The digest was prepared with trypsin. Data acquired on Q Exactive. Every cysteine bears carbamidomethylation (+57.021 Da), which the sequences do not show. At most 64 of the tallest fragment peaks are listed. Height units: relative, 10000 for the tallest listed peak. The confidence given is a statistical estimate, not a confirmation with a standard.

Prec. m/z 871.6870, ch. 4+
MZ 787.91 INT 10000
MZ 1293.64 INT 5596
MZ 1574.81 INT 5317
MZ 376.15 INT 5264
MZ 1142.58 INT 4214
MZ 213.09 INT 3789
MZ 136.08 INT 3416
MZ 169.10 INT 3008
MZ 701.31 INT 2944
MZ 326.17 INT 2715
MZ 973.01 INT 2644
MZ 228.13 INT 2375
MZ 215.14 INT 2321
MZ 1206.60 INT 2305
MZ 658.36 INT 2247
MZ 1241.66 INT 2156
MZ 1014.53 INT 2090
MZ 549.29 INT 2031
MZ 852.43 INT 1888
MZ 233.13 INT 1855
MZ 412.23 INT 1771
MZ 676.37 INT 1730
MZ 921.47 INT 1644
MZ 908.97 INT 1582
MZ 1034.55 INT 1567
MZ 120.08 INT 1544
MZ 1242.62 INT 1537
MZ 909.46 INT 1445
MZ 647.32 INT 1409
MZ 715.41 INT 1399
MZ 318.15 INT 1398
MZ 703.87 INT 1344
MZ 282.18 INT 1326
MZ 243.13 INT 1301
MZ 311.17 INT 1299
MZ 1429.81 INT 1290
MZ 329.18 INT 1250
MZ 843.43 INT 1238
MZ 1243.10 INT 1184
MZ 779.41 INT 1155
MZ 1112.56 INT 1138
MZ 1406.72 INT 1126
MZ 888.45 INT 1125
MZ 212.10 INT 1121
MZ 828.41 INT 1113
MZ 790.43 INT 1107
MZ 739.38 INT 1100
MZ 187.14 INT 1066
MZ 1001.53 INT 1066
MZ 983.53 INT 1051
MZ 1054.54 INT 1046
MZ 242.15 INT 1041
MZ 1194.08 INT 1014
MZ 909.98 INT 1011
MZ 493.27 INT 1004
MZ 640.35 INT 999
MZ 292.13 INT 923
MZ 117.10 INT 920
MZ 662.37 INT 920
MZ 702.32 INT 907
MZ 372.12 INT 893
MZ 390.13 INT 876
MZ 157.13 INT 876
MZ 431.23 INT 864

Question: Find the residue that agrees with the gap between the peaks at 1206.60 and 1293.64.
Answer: The separation is 87.04, consistent with serine (S) at residue mass 87.03.

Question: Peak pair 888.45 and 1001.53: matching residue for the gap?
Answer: The gap comes to 113.08. The residue that fits is leucine or isoleucine (L/I), residue mass 113.08.

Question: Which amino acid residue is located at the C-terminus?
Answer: K = lysine.

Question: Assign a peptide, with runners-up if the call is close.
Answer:
- VQTFSLPDLPYDYGALEPAISGDIMQLHHQK (confidence 99%)

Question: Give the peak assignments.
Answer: 412.23 [y3], 549.29 [y4], 662.37 [y5], 790.43 [y6], 921.47 [y7], 1034.55 [y8], 1206.60 [y10], 1293.64 [y11], 647.32 [y11 2+], 1406.72 [y12], 703.87 [y12 2+], 739.38 [y13 2+], 1574.81 [y14], 787.91 [y14 2+], 852.43 [y15 2+], 908.97 [y16 2+], 973.01 [y18 2+], 1054.54 [y19 2+], 828.41 [y22 3+], 228.13 [b2], 329.18 [b3], 676.37 [b6], 888.45 [b8], 1001.53 [b9], 779.41 [y14-NH3 2+], 843.43 [y15-H2O 2+], 311.17 [b3-H2O], 658.36 [b6-H2O], 983.53 [b9-H2O], 169.10 [internal PA], 213.09 [internal PD], 215.14 [internal LE-CO], 242.15 [internal QL], 243.13 [internal LE], 282.18 [internal PAI], 292.13 [internal YGA], 326.17 [internal LPD], 376.15 [internal PYD], 701.31 [internal PDLPYD], 120.08 [immonium F], 136.08 [immonium Y]

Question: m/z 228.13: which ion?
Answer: The peak at m/z 228.13 belongs to b2, i.e. the first 2 residues (VQ), charge 1+.